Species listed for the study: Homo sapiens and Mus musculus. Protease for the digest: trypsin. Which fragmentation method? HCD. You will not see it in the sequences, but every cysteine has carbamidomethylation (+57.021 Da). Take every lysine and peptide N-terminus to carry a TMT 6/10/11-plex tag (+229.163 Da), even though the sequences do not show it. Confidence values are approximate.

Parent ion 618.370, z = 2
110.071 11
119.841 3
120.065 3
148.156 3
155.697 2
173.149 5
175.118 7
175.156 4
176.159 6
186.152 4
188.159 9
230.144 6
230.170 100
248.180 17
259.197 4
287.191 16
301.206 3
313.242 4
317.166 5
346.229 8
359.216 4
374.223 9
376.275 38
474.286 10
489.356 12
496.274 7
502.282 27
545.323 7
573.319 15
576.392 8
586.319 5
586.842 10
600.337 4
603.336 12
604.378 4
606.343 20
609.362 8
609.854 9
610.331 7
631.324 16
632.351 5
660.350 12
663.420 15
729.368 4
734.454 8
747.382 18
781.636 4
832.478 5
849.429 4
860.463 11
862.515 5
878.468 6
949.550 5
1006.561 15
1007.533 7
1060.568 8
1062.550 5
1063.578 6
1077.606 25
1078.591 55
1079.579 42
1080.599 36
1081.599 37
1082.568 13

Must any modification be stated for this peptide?
None to report.

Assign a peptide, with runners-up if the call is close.
GSQASSLK, 0.99

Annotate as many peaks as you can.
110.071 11 ?
119.841 3 ?
120.065 3 ?
148.156 3 ?
155.697 2 ?
173.149 5 ?
175.118 7 ?
175.156 4 ?
176.159 6 ?
186.152 4 ?
188.159 9 ?
230.144 6 ?
230.170 100 whole tag
248.180 17 ?
259.197 4 a1
287.191 16 b1
301.206 3 ?
313.242 4 ?
317.166 5 ?
346.229 8 a2
359.216 4 y5-17^2
374.223 9 b2
376.275 38 y1
474.286 10 a3
489.356 12 y2
496.274 7 ?
502.282 27 b3
545.323 7 a4
573.319 15 b4
576.392 8 y3
586.319 5 ?
586.842 10 ?
600.337 4 ?
603.336 12 ?
604.378 4 ?
606.343 20 ?
609.362 8 precursor-18^2
609.854 9 precursor-17^2
610.331 7 ?
631.324 16 ?
632.351 5 a5
660.350 12 b5
663.420 15 y4
729.368 4 b6-18
734.454 8 y5
747.382 18 b6
781.636 4 ?
832.478 5 ?
849.429 4 ?
860.463 11 b7
862.515 5 y6
878.468 6 ?
949.550 5 y7
1006.561 15 ?
1007.533 7 ?
1060.568 8 ?
1062.550 5 ?
1063.578 6 ?
1077.606 25 ?
1078.591 55 ?
1079.579 42 ?
1080.599 36 ?
1081.599 37 ?
1082.568 13 ?